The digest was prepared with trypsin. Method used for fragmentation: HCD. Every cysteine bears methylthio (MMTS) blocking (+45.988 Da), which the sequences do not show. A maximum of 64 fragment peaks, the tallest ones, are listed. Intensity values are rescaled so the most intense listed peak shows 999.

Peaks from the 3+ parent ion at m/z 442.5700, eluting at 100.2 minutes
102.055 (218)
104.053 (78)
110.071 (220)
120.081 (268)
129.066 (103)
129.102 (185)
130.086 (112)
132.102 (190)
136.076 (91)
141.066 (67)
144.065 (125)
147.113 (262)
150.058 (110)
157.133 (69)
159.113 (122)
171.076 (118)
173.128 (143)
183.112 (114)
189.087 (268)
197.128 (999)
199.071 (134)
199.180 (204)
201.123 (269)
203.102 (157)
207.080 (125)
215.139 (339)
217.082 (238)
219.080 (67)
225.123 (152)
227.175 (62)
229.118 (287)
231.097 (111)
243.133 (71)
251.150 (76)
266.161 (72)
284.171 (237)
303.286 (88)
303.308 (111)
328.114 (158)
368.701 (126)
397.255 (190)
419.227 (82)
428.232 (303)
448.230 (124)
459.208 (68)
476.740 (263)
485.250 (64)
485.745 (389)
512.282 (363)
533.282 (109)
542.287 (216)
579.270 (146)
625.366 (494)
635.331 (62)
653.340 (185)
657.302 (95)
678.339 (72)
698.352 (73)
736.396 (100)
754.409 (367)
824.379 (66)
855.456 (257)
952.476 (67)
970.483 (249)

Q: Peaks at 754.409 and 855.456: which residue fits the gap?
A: A residue mass of 101.048, that of threonine (T), matches the observed gap of 101.047.

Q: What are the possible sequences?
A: ELLDTELDLHK, 99%

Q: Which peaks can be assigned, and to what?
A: {"y1": 147.11, "y2": 284.17, "y3": 397.26, "y4": 512.28, "y5": 625.37, "y6": 754.41, "y7": 855.46, "y7(2+)": 428.23, "y8": 970.48, "y8(2+)": 485.75, "y9(2+)": 542.29, "b2": 243.13, "y1-H2O": 129.10, "y1-NH3": 130.09, "y2-H2O": 266.16, "y6-H2O": 736.40, "y6-H2O(2+)": 368.70, "y7-H2O(2+)": 419.23, "y8-H2O": 952.48, "y8-H2O(2+)": 476.74, "y9-H2O(2+)": 533.28, "b2-H2O": 225.12, "a1": 102.06, "a2": 215.14, "DT-CO internal": 189.09, "DT-H2O internal": 199.07, "LL-CO internal": 199.18, "LD-CO internal": 201.12, "TE-CO internal": 203.10, "DT internal": 217.08, "LL internal": 227.18, "LD internal": 229.12, "TE internal": 231.10, "LH internal": 251.15, "LDTE internal": 459.21, "immonium H": 110.07}